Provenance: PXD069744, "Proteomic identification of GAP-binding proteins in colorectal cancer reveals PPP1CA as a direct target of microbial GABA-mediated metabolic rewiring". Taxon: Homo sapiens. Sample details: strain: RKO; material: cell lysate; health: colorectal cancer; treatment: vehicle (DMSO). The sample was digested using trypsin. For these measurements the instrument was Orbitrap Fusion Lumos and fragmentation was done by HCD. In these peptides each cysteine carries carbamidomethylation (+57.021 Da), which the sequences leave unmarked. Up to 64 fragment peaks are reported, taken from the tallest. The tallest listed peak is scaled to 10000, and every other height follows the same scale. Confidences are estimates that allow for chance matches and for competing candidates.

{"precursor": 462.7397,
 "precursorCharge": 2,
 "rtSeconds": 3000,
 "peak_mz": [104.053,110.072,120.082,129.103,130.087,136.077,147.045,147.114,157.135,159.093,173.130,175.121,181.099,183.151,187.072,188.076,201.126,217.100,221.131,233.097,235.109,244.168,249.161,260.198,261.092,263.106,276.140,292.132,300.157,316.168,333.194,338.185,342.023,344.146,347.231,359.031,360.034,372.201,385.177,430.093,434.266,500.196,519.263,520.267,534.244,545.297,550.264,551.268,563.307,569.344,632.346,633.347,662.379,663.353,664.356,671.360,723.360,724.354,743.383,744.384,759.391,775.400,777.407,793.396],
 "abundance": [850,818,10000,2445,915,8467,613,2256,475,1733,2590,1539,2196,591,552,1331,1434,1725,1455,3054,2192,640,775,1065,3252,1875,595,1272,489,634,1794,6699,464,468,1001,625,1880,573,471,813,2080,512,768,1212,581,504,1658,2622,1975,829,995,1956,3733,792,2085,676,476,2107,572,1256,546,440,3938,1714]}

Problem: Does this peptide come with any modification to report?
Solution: Yes, deamidation on Q4.

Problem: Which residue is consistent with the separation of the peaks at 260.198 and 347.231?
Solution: The difference is 87.033, which corresponds to serine (S), residue mass 87.032.

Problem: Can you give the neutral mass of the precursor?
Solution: Taking the proton mass 1.00728 off the m/z and then multiplying by 2 gives 923.465 Da.

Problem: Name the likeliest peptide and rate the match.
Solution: FDVQ[+0.9840]SSLK [confident, 99%]

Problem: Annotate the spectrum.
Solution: 120.082 = Imm-F | 129.103 = y1-H2O | 130.087 = y1-NH3 | 147.114 = y1 | 235.109 = a2 | 260.198 = y2 | 263.106 = b2 | 344.146 = internal DVQ[+0.9840] | 347.231 = y3 | 434.266 = y4 | 545.297 = y5-H2O | 563.307 = y5 | 662.379 = y6 | 759.391 = y7-H2O | 777.407 = y7

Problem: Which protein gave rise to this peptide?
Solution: Tripeptidyl-peptidase 2 (TPP2, P29144), residues 773 to 780.

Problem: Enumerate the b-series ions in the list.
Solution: b2.